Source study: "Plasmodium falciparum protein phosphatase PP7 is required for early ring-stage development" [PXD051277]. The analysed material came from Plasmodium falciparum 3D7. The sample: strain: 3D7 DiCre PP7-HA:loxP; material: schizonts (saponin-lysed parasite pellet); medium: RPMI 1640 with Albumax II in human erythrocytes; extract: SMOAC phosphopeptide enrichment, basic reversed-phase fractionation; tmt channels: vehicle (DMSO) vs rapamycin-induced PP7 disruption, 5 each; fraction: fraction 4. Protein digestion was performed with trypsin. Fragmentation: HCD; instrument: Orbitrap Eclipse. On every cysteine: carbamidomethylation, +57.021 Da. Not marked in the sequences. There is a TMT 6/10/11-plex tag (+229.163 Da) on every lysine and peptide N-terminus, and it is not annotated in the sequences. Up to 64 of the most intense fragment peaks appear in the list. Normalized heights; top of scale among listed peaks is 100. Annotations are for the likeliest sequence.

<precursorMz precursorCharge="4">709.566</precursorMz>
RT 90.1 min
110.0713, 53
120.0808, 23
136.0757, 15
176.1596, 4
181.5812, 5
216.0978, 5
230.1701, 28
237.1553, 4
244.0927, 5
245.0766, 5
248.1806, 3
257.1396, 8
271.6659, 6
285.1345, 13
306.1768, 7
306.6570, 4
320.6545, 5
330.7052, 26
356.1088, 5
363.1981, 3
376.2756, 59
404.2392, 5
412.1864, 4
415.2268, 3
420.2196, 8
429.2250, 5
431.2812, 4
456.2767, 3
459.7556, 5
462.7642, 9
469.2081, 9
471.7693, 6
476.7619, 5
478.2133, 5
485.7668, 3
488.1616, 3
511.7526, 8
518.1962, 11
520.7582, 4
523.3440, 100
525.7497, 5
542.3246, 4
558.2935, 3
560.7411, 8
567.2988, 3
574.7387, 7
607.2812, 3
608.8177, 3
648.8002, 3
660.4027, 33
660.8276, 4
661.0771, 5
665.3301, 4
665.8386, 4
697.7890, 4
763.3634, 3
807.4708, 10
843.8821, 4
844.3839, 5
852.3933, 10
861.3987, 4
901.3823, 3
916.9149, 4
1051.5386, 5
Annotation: 523.3440 y2, 376.2756 y1, 110.0713 Imm-H, 660.4027 y3, 230.1701 intact tag, 330.7052 y3++, 120.0808 Imm-F, 136.0757 Imm-Y, 285.1345 internal-FH, 518.1962 b6++, 807.4708 y4, 469.2081 b6-H3PO4++, 257.1396 internal-FH-CO, 574.7387 b7++, 271.6659 b3-H3PO4++, 320.6545 b3++, 216.0978 internal-TN, 244.0927 internal-NE, 404.2392 y4++, 1051.5386 y6, 245.0766 internal-ED, 525.7497 b7-H3PO4++, 459.7556 y5-H2O++, 542.3246 b3-H3PO4, 412.1864 b5-H3PO4++, 697.7890 b9-H2O++, 237.1553 b2++, 456.2767 b2-NH3, 901.3823 b13-H3PO4++, 607.2812 b8-H3PO4++, 488.1616 internal-NEED
Putative peptide: SRS[Phospho]S[Phospho]NNIYTNEEDEFHFK
Estimated confidence: fairly high
Other contenders: S[Phospho]RSS[Phospho]NNIYTNEEDEFHFK, very low
Modifications: phosphorylation on S3 and phosphorylation on S4
Molecular formula: C111[13C]8H179N29[15N]2O45P2
Calculated mass: 2834.2356 Da
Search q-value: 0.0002
Neutral mass: 2834.235 Da
Residues the ladder does not order: S1-R2, S4-N6, Y8-E12, D13-E14